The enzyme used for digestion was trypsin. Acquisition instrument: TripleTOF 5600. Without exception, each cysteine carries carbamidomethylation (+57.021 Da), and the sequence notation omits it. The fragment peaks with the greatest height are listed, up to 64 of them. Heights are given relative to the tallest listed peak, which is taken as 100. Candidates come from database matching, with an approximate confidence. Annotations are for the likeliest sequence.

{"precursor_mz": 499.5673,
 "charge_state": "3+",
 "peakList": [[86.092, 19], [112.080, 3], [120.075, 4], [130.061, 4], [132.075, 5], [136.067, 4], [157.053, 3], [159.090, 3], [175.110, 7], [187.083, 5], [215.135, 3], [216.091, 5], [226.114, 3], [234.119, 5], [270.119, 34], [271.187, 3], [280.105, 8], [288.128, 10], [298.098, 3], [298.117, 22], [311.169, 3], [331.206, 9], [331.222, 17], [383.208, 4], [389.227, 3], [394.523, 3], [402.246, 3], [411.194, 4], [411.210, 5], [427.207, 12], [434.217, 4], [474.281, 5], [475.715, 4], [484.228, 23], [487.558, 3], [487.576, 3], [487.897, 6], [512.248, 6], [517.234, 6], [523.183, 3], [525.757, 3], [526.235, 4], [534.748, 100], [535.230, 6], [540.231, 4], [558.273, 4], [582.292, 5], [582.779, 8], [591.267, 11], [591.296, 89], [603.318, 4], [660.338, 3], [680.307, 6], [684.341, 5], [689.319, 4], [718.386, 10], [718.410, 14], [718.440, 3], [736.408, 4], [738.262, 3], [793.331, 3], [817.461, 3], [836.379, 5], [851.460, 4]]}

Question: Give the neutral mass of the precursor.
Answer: 1495.680 Da, from (m/z − 1.00728) × 3.

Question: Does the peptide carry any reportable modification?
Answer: No, none.

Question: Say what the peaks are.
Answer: 159.09 = W immonium; 298.12 = b(2)-H2O; 331.22 = y(2); 411.21 = b(3)-H2O; 427.21 = y(6)^2; 475.72 = y(7)-NH3^2; 484.23 = y(7)^2; 512.25 = b(4)-H2O; 525.76 = y(8)-H2O^2; 526.24 = y(8)-NH3^2; 534.75 = y(8)^2; 558.27 = y(4)-NH3; 582.29 = y(9)-H2O^2; 582.78 = y(9)-NH3^2; 591.30 = y(9)^2; 684.34 = y(10)^2; 689.32 = y(5)-NH3; 836.38 = y(6)-NH3

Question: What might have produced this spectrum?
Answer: EWLTNFMEDRR (confidence 0.99)

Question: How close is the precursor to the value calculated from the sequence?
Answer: By calculation the m/z is 499.5699, which means an error of -5.2 ppm.

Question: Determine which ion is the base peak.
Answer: The peak at m/z 534.748 is y(8)^2: the last 8 residues (TNFMEDRR), charge 2+.

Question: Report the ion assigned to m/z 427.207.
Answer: The signal at m/z 427.207 is annotated y(6)^2: the last 6 residues (FMEDRR), charge 2+.